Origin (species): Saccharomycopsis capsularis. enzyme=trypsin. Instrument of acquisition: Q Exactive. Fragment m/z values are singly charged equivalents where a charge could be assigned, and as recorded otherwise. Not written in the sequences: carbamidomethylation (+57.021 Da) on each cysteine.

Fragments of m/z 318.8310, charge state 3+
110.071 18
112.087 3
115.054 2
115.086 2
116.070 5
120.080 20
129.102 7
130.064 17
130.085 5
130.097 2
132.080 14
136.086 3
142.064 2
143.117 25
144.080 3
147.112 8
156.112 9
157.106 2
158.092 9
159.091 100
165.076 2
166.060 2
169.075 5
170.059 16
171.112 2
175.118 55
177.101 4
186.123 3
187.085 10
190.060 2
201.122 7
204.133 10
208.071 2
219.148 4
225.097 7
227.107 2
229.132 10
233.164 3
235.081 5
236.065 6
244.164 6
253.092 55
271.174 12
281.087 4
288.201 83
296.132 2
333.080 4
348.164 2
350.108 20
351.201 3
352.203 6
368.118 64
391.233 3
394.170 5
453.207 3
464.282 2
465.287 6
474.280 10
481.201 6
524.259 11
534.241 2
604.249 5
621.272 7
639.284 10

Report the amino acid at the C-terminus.
Arginine, symbol R.

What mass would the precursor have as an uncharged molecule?
Subtract 1.00728 from the m/z and multiply the result by 3: 953.471 Da.

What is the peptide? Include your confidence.
DHDIWIR 98%

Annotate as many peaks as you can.
y1 +R (175.118), y2 +I (288.201), y3 +W (474.280), b2 +DH (253.092), b3 +D (368.118), b4 +I (481.201), y1-H2O (157.106), y1-NH3 (158.092), y2-NH3 (271.174), y3-NH3++ (229.132), b2-H2O (235.081), b3-H2O (350.108), a2 (225.097), a4 (453.207), immonium H (110.071), immonium R-NH3 (112.087), immonium W (159.091)